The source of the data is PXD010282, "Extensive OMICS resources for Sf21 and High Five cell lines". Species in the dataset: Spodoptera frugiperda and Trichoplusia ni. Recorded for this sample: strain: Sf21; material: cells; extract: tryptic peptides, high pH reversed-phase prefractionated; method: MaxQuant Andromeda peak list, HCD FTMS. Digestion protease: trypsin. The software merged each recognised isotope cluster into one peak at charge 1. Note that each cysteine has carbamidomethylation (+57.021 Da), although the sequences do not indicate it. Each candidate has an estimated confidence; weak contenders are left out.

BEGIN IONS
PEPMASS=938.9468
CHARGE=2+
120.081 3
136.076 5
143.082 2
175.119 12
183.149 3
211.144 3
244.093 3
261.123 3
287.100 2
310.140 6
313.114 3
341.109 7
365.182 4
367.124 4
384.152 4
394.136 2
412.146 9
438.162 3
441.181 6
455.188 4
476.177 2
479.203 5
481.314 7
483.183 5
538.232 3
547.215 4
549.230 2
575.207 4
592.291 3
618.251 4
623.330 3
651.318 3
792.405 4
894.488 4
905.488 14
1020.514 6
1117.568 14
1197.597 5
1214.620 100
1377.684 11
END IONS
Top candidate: AANN(+0.98)GAYPPDLSLICSGR
Confidence: 55%
Competing matches: AAN(+0.98)NGAYPPDLSLICSGR (confidence 40%)
The peaks do not settle the modification site.
Source protein: Cytochrome c1, heme protein, mitochondrial (LOC126910667, A0A2H1WKT8) | Position in protein: 185-202 | Neutral mass: 1875.879 Da
Peak identities (top candidate): {"y1": 175.119, "y4": 479.203, "y5": 592.291, "y7": 792.405, "y8": 905.488, "y9": 1020.514, "y10": 1117.568, "y11": 1214.620, "y12": 1377.684, "b2": 143.082, "y11-NH3": 1197.597, "b5-NH3": 412.146, "b6-NH3": 483.183, "int(N(+0.98)GA)": 244.093, "int(YP)": 261.123, "int(NN(+0.98)G)": 287.100, "int(PPD)": 310.140, "imm. Y": 136.076}